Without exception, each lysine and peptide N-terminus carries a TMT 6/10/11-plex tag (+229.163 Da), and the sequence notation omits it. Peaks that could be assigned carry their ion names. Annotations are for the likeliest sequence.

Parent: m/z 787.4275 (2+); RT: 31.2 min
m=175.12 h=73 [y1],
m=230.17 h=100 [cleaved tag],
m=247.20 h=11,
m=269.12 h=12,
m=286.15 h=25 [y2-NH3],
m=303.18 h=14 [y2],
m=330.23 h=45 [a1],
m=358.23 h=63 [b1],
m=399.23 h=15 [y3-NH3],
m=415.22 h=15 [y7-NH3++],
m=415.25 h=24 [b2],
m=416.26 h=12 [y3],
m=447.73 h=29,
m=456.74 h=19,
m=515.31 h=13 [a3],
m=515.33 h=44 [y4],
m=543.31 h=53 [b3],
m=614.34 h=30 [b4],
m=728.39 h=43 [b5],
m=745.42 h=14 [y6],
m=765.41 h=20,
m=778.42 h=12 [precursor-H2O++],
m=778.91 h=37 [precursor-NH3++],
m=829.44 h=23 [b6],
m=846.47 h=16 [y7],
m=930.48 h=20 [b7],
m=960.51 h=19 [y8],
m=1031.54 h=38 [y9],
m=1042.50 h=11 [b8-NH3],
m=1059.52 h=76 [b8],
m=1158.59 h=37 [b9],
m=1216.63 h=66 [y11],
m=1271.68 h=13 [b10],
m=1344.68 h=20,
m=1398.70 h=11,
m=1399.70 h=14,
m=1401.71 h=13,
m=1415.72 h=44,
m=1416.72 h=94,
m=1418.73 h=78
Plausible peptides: {"QGQANTTEVLQR": 0.99}
Mods: only the fixed ones | Elemental formula: C62[13C]4H113N20[15N]O23 | Mass error: -1.2 ppm | Intensity explained: 72% | Backbone bonds with an ion: 11 of 11 | Source protein: GH06923p (Reps, Q8MQS4) | Position in protein: 824-835 | Taxon: Drosophila melanogaster | Precursor neutral mass: 1572.840 Da | Stretches of unproven order: none

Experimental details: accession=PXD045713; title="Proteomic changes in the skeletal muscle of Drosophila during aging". The sample is from Drosophila melanogaster. Recorded for this sample: run type: fraction series; strain: w1118; material: thorax (skeletal muscle), male; mixed conditions: age 1 week and 8 weeks; fraction: 2. Proteolysis: trypsin. Instrument and fragmentation method: Orbitrap Fusion, HCD.